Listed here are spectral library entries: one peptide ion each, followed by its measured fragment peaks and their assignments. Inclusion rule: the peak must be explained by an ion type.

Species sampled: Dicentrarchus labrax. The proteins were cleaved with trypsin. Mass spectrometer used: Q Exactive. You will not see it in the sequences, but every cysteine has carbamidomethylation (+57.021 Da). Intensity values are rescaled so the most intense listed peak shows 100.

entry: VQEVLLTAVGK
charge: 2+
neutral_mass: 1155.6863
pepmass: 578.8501
mass_to_charge: [84.045, 84.081, 86.097, 101.071, 102.055, 129.102, 130.086, 143.118, 147.113, 155.081, 171.113, 173.092, 185.165, 186.123, 187.107, 197.128, 200.139, 201.123, 204.134, 211.107, 213.160, 215.139, 227.175, 228.134, 229.118, 230.113, 240.097, 258.108, 272.160, 286.176, 303.202, 324.191, 329.181, 340.150, 342.202, 357.176, 374.239, 385.244, 399.260, 427.291, 428.250, 455.285, 456.245, 470.263, 475.287, 520.311, 588.371, 701.454, 800.522, 911.549, 929.564, 1040.594, 1057.617]
i: [20, 21, 97, 17, 10, 23, 12, 4, 19, 5, 5, 6, 4, 8, 3, 5, 10, 12, 41, 55, 8, 4, 5, 100, 10, 8, 6, 17, 4, 4, 25, 4, 6, 14, 14, 46, 27, 12, 7, 3, 3, 4, 5, 5, 45, 28, 38, 47, 31, 3, 49, 7, 3]
ion: ["imm(E-H2O)", "imm(K-NH3)", "imm(L/I)", "imm(Q)", "imm(E)", "y1-H2O", "y1-NH3", "int. AV-CO", "y1", "int. TA-H2O", "int. AV", "int. TA", "int. VL-CO", "y2-H2O", "y2-NH3", "int. LT-H2O", "a2", "int. EV-CO", "y2", "b2-NH3", "int. VL", "int. LT", "int. LL", "b2", "int. EV", "int. QE-CO", "int. QE-H2O", "int. QE", "int. TAV", "y3-NH3", "y3", "int. EVL-H2O", "a3", "b3-NH3", "int. EVL", "b3", "y4", "int. LTAV", "int. LLTA", "int. VLLT", "a4", "int. EVLL", "b4", "int. QEVL", "y5", "y10-H2O++", "y6", "y7", "y8", "y9-H2O", "y9", "y10-NH3", "y10"]
Confidence: 99%

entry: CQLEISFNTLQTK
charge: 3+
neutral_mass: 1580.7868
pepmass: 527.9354
mass_to_charge: [120.081, 129.102, 130.086, 133.043, 147.113, 173.128, 187.144, 188.103, 197.128, 198.087, 201.123, 207.113, 215.139, 216.098, 225.123, 235.108, 242.149, 243.134, 248.160, 262.118, 272.069, 289.096, 311.171, 329.181, 343.198, 358.208, 359.192, 371.192, 374.186, 376.219, 385.152, 402.180, 489.303, 503.229, 514.196, 531.223, 572.341, 590.349, 644.306, 686.381, 687.368, 704.392, 713.327, 834.435, 851.461, 921.475, 938.494]
i: [100, 17, 10, 9, 16, 4, 4, 3, 3, 4, 5, 14, 6, 6, 3, 3, 5, 5, 11, 5, 4, 26, 3, 3, 3, 7, 8, 3, 3, 6, 2, 17, 11, 3, 3, 22, 2, 13, 3, 6, 8, 19, 3, 3, 4, 3, 3]
ion: ["imm(F)", "y1-H2O", "y1-NH3", "a1", "y1", "int. IS-CO", "int. TL-CO", "int. NT-CO", "int. TL-H2O", "int. NT-H2O", "int. IS", "int. SF-CO", "int. TL", "int. NT", "int. LE-H2O", "int. SF", "int. QL", "int. LE", "y2", "int. FN", "b2-NH3", "b2", "int. NTL-H2O", "int. NTL", "int. TLQ", "y3-H2O", "y3-NH3", "int. QLE", "a3", "y3", "b3-NH3", "b3", "y4", "a4", "b4-NH3", "b4", "y5-H2O", "y5", "b5", "y6-H2O", "y6-NH3", "y6", "b6-H2O", "y7-NH3", "y7", "y8-NH3", "y8"]
Confidence: 99%

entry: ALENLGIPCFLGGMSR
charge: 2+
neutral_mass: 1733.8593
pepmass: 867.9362
mass_to_charge: [120.081, 143.118, 157.133, 171.113, 175.119, 185.128, 200.139, 215.139, 216.098, 226.082, 228.134, 243.133, 244.093, 245.128, 258.091, 262.151, 285.155, 314.171, 339.166, 357.176, 405.158, 410.203, 411.186, 428.214, 507.234, 512.739, 513.302, 518.241, 524.271, 541.298, 570.325, 580.308, 581.292, 598.319, 620.317, 694.376, 711.403, 767.382, 927.414, 1006.458, 1007.443, 1024.469, 1137.551, 1194.575, 1307.661, 1421.694]
i: [5, 1, 7, 1, 4, 9, 2, 1, 3, 2, 4, 2, 4, 1, 2, 1, 5, 3, 3, 4, 2, 1, 3, 3, 5, 1, 2, 1, 2, 4, 1, 2, 9, 4, 3, 6, 2, 3, 2, 1, 3, 100, 5, 27, 3, 2]
ion: ["imm(F)", "int. LG-CO", "a2", "int. LG", "y1", "b2", "int. NL-CO", "int. LE-CO", "int. EN-CO", "int. EN-H2O", "int. NL", "int. LE", "int. EN", "y2-NH3", "int. PC", "y2", "int. NLG", "b3", "int. LEN-H2O", "int. LEN", "int. PCF", "b4-H2O", "b4-NH3", "b4", "y5", "y9++", "a5", "int. IPCF", "b5-NH3", "b5", "a6", "b6-H2O", "b6-NH3", "b6", "y6", "b7-NH3", "b7", "y7", "y8", "y9-H2O", "y9-NH3", "y9", "y10", "y11", "y12", "y13"]
Confidence: 99%

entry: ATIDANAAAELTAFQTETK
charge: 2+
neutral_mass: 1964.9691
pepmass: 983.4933
mass_to_charge: [145.097, 147.113, 155.081, 173.092, 186.087, 187.071, 187.144, 197.129, 201.123, 215.139, 229.118, 248.160, 257.124, 268.165, 276.134, 301.114, 314.170, 330.166, 341.145, 359.156, 359.193, 372.151, 377.202, 383.192, 401.203, 454.230, 472.240, 478.251, 568.274, 569.256, 586.283, 588.299, 589.282, 606.310, 639.310, 640.294, 657.320, 710.345, 711.330, 728.356, 735.366, 753.376, 824.415, 925.463, 1021.523, 1038.548, 1149.583, 1167.589, 1220.613, 1238.627, 1291.653, 1309.663, 1380.699, 1477.722, 1494.744, 1565.779, 1663.785, 1680.805]
i: [12, 18, 7, 30, 12, 6, 12, 9, 18, 16, 48, 20, 17, 22, 8, 11, 7, 17, 28, 6, 15, 23, 8, 10, 26, 21, 6, 36, 10, 8, 8, 10, 13, 43, 16, 13, 22, 11, 13, 7, 8, 60, 41, 56, 6, 52, 8, 56, 15, 98, 9, 100, 37, 12, 32, 11, 6, 10]
ion: ["a2", "y1", "b2-H2O", "b2", "int. AN", "int. DA", "int. TI-CO", "int. TI-H2O", "int. ID-CO", "int. TI", "int. ID", "y2", "int. ANA", "b3-H2O", "int. FQ", "int. DAN", "int. AEL", "int. TID", "int. QTE-H2O", "int. QTE", "y3-H2O", "int. DANA", "y3", "b4-H2O", "b4", "b5-H2O", "b5", "y4", "b6-H2O", "b6-NH3", "b6", "y5-H2O", "y5-NH3", "y5", "b7-H2O", "b7-NH3", "b7", "b8-H2O", "b8-NH3", "b8", "y6-H2O", "y6", "y7", "y8", "y9-NH3", "y9", "y10-H2O", "y10", "y11-H2O", "y11", "y12-H2O", "y12", "y13", "y14-NH3", "y14", "y15", "y16-NH3", "y16"]
Confidence: 99%